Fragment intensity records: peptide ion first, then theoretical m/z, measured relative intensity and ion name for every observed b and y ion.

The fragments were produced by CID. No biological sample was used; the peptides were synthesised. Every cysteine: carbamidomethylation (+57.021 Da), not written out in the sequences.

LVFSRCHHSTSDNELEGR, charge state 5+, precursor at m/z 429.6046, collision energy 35
BEGIN PEAKS
361.18:100.0 y3
514.55:41.2 y13³⁺
514.57:41.2 b13³⁺
447.26:31.0 b4
474.27:27.1 y4
232.14:17.5 y2
595.28:9.5 b15³⁺
595.60:9.5 y15³⁺
771.32:9.4 y13²⁺
771.35:9.4 b13²⁺
237.64:9.3 y4²⁺
476.55:6.3 b12³⁺
714.33:6.0 b12²⁺
835.87:5.5 b14²⁺
557.58:4.8 b14³⁺
213.16:3.1 b2
181.10:2.2 y3²⁺
382.20:1.4 b6²⁺
656.81:1.4 b11²⁺
657.30:1.4 b17³⁺
359.18:1.0 y6²⁺
175.12:0.9 y1
603.31:0.8 y5
603.36:0.8 b5
438.21:0.7 b11³⁺
409.20:0.7 b10³⁺
360.23:0.7 b3
510.73:0.5 y9²⁺
375.52:0.5 b9³⁺
300.82:0.4 b7³⁺
613.30:0.4 b10²⁺
622.78:0.3 y11²⁺
450.73:0.3 b7²⁺
566.59:0.3 y14³⁺
302.16:0.2 y5²⁺
302.18:0.2 b5²⁺
346.51:0.1 b8³⁺
691.31:0.1 y12²⁺
461.21:0.1 y12³⁺
END PEAKS

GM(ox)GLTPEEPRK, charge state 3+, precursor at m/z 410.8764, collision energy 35
BEGIN PEAKS
513.78:100.0 y9²⁺
378.21:55.4 y6²⁺
428.73:15.4 y7²⁺
205.06:5.5 b2
485.27:4.0 y8²⁺
265.16:2.3 y4²⁺
755.40:1.4 y6
375.17:1.2 b4
400.27:1.1 y3
476.22:1.0 b5
262.09:0.9 b3
702.31:0.8 b7
529.31:0.7 y4
200.64:0.5 y3²⁺
329.68:0.2 y5²⁺
658.35:0.2 y5
587.30:0.1 y10²⁺
573.27:0.1 b6
856.45:0.1 y7
147.11:0.1 y1
303.21:0.1 y2
152.11:0.1 y2²⁺
831.36:0.1 b8
1026.56:0.1 y9
END PEAKS

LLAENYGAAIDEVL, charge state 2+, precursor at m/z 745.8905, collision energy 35
BEGIN PEAKS
1016.54:100.0 b10
1260.61:82.9 b12
659.36:47.0 y6
832.42:46.0 b8
903.46:36.4 b9
704.36:34.0 b6
787.42:33.9 y8
475.24:30.9 y4
588.32:26.2 y5
1064.53:23.1 y10
950.48:19.6 y9
427.26:13.6 b4
541.30:11.8 b5
1131.57:10.4 b11
730.40:9.3 y7
1359.68:8.9 b13
1193.57:8.1 y11
298.21:5.5 b3
231.17:4.8 y2
761.38:3.7 b7
227.18:2.5 b2
1264.61:2.0 y12
360.21:1.8 y3
1377.69:1.3 y13
END PEAKS